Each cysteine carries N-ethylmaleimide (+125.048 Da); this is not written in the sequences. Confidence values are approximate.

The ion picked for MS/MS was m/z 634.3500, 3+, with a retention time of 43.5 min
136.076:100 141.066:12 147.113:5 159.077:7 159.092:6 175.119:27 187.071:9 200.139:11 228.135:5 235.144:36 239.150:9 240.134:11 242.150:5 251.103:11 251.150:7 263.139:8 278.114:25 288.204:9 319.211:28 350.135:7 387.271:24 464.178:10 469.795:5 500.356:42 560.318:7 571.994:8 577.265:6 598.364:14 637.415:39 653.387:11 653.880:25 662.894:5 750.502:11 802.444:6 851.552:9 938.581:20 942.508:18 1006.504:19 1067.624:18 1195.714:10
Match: ADYNIQKESTLHLVLR picked at isotope +1, probable
PTMs: none
Calculated mass: 1899.0214 Da
Explained intensity: 76%
Stretches of unproven order: A1-D2
Ion assignments: immonium Y = 136.076 | a2 = 159.077 | y1 = 175.119 | b2 = 187.071 | internal NI-CO = 200.139 | internal NI = 228.135 | internal IQ = 242.150 | internal LH = 251.150 | internal YN = 278.114 | y2 = 288.204 | y5^2 = 319.211 | b3 = 350.135 | y3 = 387.271 | b4 = 464.178 | y8^2 = 469.795 | y4 = 500.356 | y14^3 = 571.994 | b5 = 577.265 | y10^2 = 598.364 | y5 = 637.415 | y11-H2O^2 = 653.387 | y11-NH3^2 = 653.880 | y6 = 750.502 | y7 = 851.552 | y8 = 938.581 | y9 = 1067.624 | y10 = 1195.714

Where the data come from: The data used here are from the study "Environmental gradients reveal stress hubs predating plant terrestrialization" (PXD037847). The sample: organism: Mesotaenium endlicherianum; medium: Woods Hole medium; time: 23 days growth; setting: 22 °C, 70-80 µmol photons m-2 s-1. The proteins had been digested by trypsin. Fragmentation: HCD; instrument: Q Exactive HF.